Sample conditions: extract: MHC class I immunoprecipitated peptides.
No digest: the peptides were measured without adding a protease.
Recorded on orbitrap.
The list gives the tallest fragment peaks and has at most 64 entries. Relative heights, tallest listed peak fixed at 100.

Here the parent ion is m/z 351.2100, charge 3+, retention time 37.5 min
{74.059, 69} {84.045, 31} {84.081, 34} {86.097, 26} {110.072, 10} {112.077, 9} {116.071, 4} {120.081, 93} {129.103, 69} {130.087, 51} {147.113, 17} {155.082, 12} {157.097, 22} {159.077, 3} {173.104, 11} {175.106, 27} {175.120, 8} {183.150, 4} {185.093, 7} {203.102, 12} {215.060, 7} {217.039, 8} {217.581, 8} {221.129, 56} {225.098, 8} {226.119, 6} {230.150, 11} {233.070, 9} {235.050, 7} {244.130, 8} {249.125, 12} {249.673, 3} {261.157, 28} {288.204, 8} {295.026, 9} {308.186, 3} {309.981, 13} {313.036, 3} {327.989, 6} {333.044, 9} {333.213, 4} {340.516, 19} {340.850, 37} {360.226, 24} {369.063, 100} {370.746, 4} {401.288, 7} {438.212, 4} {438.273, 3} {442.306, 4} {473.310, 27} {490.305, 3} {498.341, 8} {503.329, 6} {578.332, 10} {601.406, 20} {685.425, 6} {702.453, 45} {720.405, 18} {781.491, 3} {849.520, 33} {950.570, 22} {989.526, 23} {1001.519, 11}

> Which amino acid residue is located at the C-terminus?
Lysine [K].

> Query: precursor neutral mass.
Using (m/z − 1.00728) × 3, the mass is 1050.608 Da.

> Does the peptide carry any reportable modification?
Nope.

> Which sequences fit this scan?
* TTFTKIVNK (very strong, 99%)

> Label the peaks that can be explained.
120.081 immonium F | 129.103 y1-H2O | 74.059 y1++ | 221.129 int(TF-CO) | 130.087 y1-NH3 | 702.453 y6 | 84.081 immonium K-NH3 | 849.520 y7 | 261.157 y2 | 473.310 y4 | 175.106 a2 | 86.097 immonium L/I | 360.226 y3 | 950.570 y8 | 601.406 y5 | 147.113 y1 | 203.102 b2 | 249.125 int(TF) | 230.150 int(TK) | 244.130 y2-NH3 | 185.093 b2-H2O | 685.425 y6-NH3 | 442.306 int(TKIV) | 490.305 int(FTKI)

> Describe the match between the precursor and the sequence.
The calculated m/z comes out at 351.2097, for an error of +0.8 ppm.

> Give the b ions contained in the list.
b2.

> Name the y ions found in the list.
y1, y2, y3, y4, y5, y6, y7 and y8.

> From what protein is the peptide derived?
Pre-mRNA-processing-splicing factor 8 (PRPF8, Q6P2Q9), residues 1254 to 1262.